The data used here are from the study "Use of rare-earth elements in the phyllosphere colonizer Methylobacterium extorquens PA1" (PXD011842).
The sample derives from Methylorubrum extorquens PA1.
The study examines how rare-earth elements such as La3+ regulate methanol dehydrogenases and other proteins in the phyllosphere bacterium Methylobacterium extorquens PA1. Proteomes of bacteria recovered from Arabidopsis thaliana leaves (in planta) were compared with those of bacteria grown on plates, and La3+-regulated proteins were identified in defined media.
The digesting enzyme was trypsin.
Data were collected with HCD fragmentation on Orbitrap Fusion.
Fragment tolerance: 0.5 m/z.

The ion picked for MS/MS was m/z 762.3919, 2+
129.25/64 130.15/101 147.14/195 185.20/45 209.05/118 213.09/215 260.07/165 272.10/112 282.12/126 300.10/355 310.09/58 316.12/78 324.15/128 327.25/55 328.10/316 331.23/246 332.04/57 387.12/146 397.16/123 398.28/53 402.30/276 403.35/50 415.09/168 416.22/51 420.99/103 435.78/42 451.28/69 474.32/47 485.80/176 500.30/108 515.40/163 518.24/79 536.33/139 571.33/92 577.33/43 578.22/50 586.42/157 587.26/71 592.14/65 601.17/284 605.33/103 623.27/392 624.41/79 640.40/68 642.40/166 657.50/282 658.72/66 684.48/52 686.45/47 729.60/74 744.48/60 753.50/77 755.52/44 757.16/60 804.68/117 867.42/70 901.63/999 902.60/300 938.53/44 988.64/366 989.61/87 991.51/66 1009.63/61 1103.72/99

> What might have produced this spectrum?
[-17.0265]-QPDPDSPFAALAALK
Reliability: 99%
Close rivals: none in contention

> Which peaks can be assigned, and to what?
901.63: y9, 623.27: b6, 988.64: y10, 902.60: y9 M+1, 601.17: y12^2+, 657.50: y7, 402.30: y4, 331.23: y3, 147.14: y1, 485.80: y10-H2O^2+, 515.40: y5, 586.42: y6, 536.33: b5, 324.15: b3, 209.05: b2, 804.68: y8, 605.33: b6-H2O, 130.15: y1-NH3, 1103.72: y11, 989.61: y10 M+1, 518.24: b5-H2O, 624.41: b6 M+1, 753.50: precursor-H2O^2+, 587.26: y6 M+1, 867.42: b8, 451.28: y9^2+, 640.40: y7-NH3, 991.51: b10-H2O, 403.35: y4 M+1, 938.53: b9